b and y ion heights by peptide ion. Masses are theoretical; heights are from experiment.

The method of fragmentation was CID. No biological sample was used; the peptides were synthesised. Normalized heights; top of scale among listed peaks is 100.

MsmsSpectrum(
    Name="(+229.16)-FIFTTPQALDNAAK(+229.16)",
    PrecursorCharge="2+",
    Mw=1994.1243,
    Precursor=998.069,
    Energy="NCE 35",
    peaks=[
    (376.276, 12, "y1"),
    (377.239, 21, "b1"),
    (447.313, 10, "y2"),
    (490.323, 32, "b2"),
    (518.350, 7, "y3"),
    (578.830, 2, "y9^2"),
    (632.393, 47, "y4"),
    (637.391, 28, "b3"),
    (738.439, 30, "b4"),
    (747.420, 14, "y5"),
    (753.412, 1, "y12^2"),
    (839.486, 49, "b5"),
    (860.504, 12, "y6"),
    (931.541, 12, "y7"),
    (936.539, 2, "b6"),
    (1059.600, 2, "y8"),
    (1064.598, 5, "b7"),
    (1135.635, 7, "b8"),
    (1156.652, 100, "y9"),
    (1248.719, 5, "b9"),
    (1257.700, 20, "y10"),
    (1358.748, 21, "y11"),
    (1363.746, 24, "b10"),
    (1477.789, 3, "b11"),
    (1505.816, 20, "y12"),
    (1548.826, 4, "b12"),
    (1618.900, 7, "y13"),
    (1619.863, 12, "b13")
]
)

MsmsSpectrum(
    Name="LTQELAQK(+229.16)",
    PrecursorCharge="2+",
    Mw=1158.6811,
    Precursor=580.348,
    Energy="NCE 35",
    peaks=[
    (215.139, 2, "b2"),
    (343.198, 5, "b3"),
    (344.731, 4, "y4^2"),
    (376.276, 89, "y1"),
    (409.253, 3, "y5^2"),
    (472.240, 25, "b4"),
    (473.282, 47, "y6^2"),
    (504.334, 100, "y2"),
    (523.806, 7, "y7^2"),
    (575.371, 75, "y3"),
    (585.324, 3, "b5"),
    (656.361, 54, "b6"),
    (688.456, 26, "y4"),
    (784.420, 41, "b7"),
    (817.498, 19, "y5"),
    (945.557, 2, "y6")
]
)

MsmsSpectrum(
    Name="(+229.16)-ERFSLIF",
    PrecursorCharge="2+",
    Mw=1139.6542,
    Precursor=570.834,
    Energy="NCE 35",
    peaks=[
    (279.170, 4, "y2"),
    (359.213, 3, "b1"),
    (375.211, 10, "b4^2"),
    (431.753, 49, "b5^2"),
    (479.286, 2, "y4"),
    (488.295, 100, "b6^2"),
    (515.314, 3, "b2"),
    (749.414, 2, "b4"),
    (782.456, 6, "y6"),
    (862.498, 22, "b5"),
    (975.582, 10, "b6")
]
)

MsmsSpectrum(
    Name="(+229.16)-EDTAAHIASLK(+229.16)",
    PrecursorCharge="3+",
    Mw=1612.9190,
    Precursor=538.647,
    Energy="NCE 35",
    peaks=[
    (359.213, 1, "b1"),
    (376.276, 27, "y1"),
    (380.760, 2, "y5^2"),
    (427.714, 100, "b6^2"),
    (449.290, 7, "y6^2"),
    (474.240, 7, "b2"),
    (484.256, 50, "b7^2"),
    (484.808, 27, "y7^2"),
    (489.360, 13, "y2"),
    (520.327, 61, "y8^2"),
    (563.291, 15, "b9^2"),
    (570.851, 9, "y9^2"),
    (575.287, 2, "b3"),
    (576.392, 41, "y3"),
    (619.833, 2, "b10^2"),
    (628.364, 2, "y10^2"),
    (646.325, 7, "b4"),
    (647.429, 79, "y4"),
    (717.362, 30, "b5"),
    (760.513, 19, "y5"),
    (854.421, 7, "b6")
]
)

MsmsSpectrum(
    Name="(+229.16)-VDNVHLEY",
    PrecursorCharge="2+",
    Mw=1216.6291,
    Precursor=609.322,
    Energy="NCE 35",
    peaks=[
    (397.722, 76, "b5^2"),
    (424.208, 2, "y3"),
    (444.266, 5, "b2"),
    (445.206, 2, "y7^2"),
    (454.264, 43, "b6^2"),
    (518.785, 100, "b7^2"),
    (558.308, 4, "b3"),
    (561.267, 5, "y4"),
    (657.377, 38, "b4"),
    (774.378, 2, "y6"),
    (794.436, 21, "b5"),
    (907.520, 6, "b6")
]
)

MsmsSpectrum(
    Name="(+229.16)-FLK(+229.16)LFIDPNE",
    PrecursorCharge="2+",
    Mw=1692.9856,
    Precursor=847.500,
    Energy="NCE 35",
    peaks=[
    (359.156, 3, "y3"),
    (474.183, 1, "y4"),
    (554.370, 6, "b5^2"),
    (610.912, 8, "b6^2"),
    (668.426, 100, "b7^2"),
    (716.952, 2, "b8^2"),
    (773.974, 3, "b9^2"),
    (960.665, 1, "b4"),
    (1107.733, 2, "b5"),
    (1220.817, 3, "b6"),
    (1335.844, 6, "b7")
]
)

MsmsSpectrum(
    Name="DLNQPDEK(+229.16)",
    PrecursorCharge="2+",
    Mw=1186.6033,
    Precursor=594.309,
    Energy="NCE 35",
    peaks=[
    (229.118, 5, "b2"),
    (343.161, 6, "b3"),
    (359.203, 2, "y4^2"),
    (376.276, 17, "y1"),
    (423.232, 6, "y5^2"),
    (471.220, 43, "b4"),
    (480.253, 16, "y6^2"),
    (505.318, 4, "y2"),
    (536.795, 4, "y7^2"),
    (568.273, 6, "b5"),
    (620.345, 3, "y3"),
    (683.299, 1, "b6"),
    (717.398, 100, "y4"),
    (812.342, 5, "b7"),
    (845.457, 5, "y5"),
    (959.500, 1, "y6")
]
)

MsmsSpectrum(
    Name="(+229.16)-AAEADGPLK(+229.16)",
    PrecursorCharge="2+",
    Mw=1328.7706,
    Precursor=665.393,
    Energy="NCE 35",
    peaks=[
    (301.207, 5, "b1"),
    (372.244, 6, "b2"),
    (376.276, 10, "y1"),
    (479.774, 2, "y7^2"),
    (501.287, 14, "b3"),
    (515.293, 1, "y8^2"),
    (572.324, 6, "b4"),
    (586.413, 8, "y3"),
    (643.434, 100, "y4"),
    (687.351, 73, "b5"),
    (744.373, 5, "b6"),
    (758.461, 5, "y5"),
    (829.498, 8, "y6"),
    (954.509, 4, "b8"),
    (958.541, 5, "y7"),
    (1029.578, 5, "y8")
]
)

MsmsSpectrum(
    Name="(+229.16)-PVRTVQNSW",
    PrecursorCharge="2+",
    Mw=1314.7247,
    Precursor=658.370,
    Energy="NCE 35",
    peaks=[
    (205.097, 5, "y1"),
    (292.129, 14, "y2"),
    (342.224, 3, "b4^2"),
    (391.758, 3, "b5^2"),
    (406.172, 3, "y3"),
    (426.291, 9, "b2"),
    (455.787, 22, "b6^2"),
    (512.809, 37, "b7^2"),
    (534.231, 15, "y4"),
    (556.325, 100, "b8^2"),
    (582.393, 9, "b3"),
    (633.299, 4, "y5"),
    (683.440, 4, "b4"),
    (734.347, 3, "y6"),
    (782.509, 14, "b5"),
    (890.448, 7, "y7"),
    (910.567, 20, "b6"),
    (989.516, 5, "y8"),
    (1024.610, 12, "b7"),
    (1111.642, 8, "b8")
]
)

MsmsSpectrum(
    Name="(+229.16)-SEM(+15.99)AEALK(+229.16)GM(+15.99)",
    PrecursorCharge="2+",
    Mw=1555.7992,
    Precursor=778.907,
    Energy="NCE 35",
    peaks=[
    (446.245, 25, "b2"),
    (664.317, 50, "b4"),
    (667.873, 100, "b8^2"),
    (696.384, 75, "b9^2")
]
)

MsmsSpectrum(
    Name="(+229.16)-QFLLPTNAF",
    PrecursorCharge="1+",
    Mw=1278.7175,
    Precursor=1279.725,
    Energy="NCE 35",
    peaks=[
    (358.229, 2, "b1"),
    (505.297, 18, "b2"),
    (549.267, 3, "y5"),
    (618.381, 45, "b3"),
    (662.351, 2, "y6"),
    (731.465, 100, "b4"),
    (828.518, 1, "b5"),
    (922.503, 2, "y8"),
    (929.566, 6, "b6"),
    (1043.609, 15, "b7"),
    (1114.646, 35, "b8")
]
)

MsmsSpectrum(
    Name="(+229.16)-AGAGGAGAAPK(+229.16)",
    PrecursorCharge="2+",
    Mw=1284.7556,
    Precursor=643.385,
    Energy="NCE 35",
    peaks=[
    (301.207, 4, "b1"),
    (358.229, 5, "b2"),
    (376.276, 7, "y1"),
    (429.266, 7, "b3"),
    (473.328, 56, "y2"),
    (486.287, 6, "b4"),
    (493.285, 2, "y10^2"),
    (543.309, 100, "b5"),
    (544.366, 13, "y3"),
    (614.346, 15, "b6"),
    (615.403, 9, "y4"),
    (671.367, 8, "b7"),
    (672.424, 13, "y5"),
    (742.405, 22, "b8"),
    (743.461, 12, "y6"),
    (800.483, 4, "y7"),
    (813.442, 36, "b9"),
    (857.504, 10, "y8"),
    (910.494, 1, "b10"),
    (928.541, 4, "y9"),
    (985.563, 9, "y10")
]
)

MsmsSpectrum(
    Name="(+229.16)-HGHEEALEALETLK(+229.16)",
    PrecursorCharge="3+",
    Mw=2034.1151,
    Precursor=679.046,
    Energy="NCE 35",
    peaks=[
    (376.276, 82, "y1"),
    (410.201, 2, "b5^2"),
    (445.720, 13, "b6^2"),
    (489.360, 42, "y2"),
    (502.262, 12, "b7^2"),
    (516.811, 1, "y7^2"),
    (561.310, 4, "b3"),
    (566.783, 40, "b8^2"),
    (573.353, 2, "y8^2"),
    (590.407, 41, "y3"),
    (602.301, 79, "b9^2"),
    (608.871, 2, "y9^2"),
    (658.843, 80, "b10^2"),
    (690.352, 2, "b4"),
    (719.450, 40, "y4"),
    (723.365, 100, "b11^2"),
    (737.914, 4, "y11^2"),
    (773.889, 89, "b12^2"),
    (806.443, 1, "y12^2"),
    (819.395, 2, "b5"),
    (830.431, 58, "b13^2"),
    (832.534, 14, "y5"),
    (834.954, 2, "y13^2"),
    (890.432, 4, "b6"),
    (903.571, 21, "y6"),
    (1003.516, 2, "b7"),
    (1032.614, 2, "y7"),
    (1132.558, 2, "b8"),
    (1203.596, 2, "b9")
]
)

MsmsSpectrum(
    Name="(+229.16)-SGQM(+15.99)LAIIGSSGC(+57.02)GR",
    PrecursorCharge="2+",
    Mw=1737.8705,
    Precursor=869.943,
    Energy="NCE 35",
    peaks=[
    (317.202, 11, "b1"),
    (374.224, 9, "b2"),
    (392.171, 2, "y3"),
    (449.193, 10, "y4"),
    (489.245, 1, "y10^2"),
    (502.282, 29, "b3"),
    (536.225, 14, "y5"),
    (545.787, 2, "y11^2"),
    (619.305, 3, "y12^2"),
    (623.257, 16, "y6"),
    (649.318, 14, "b4"),
    (680.278, 94, "y7"),
    (683.334, 3, "y13^2"),
    (711.845, 4, "y14^2"),
    (762.402, 25, "b5"),
    (793.362, 100, "y8"),
    (833.439, 46, "b6"),
    (906.446, 53, "y9"),
    (946.523, 62, "b7"),
    (977.483, 52, "y10"),
    (1059.607, 50, "b8"),
    (1090.567, 34, "y11"),
    (1116.628, 15, "b9"),
    (1203.661, 9, "b10"),
    (1237.603, 13, "y12"),
    (1290.693, 4, "b11"),
    (1347.714, 2, "b12"),
    (1365.661, 3, "y13"),
    (1422.683, 10, "y14"),
    (1507.745, 3, "b13"),
    (1564.766, 7, "b14")
]
)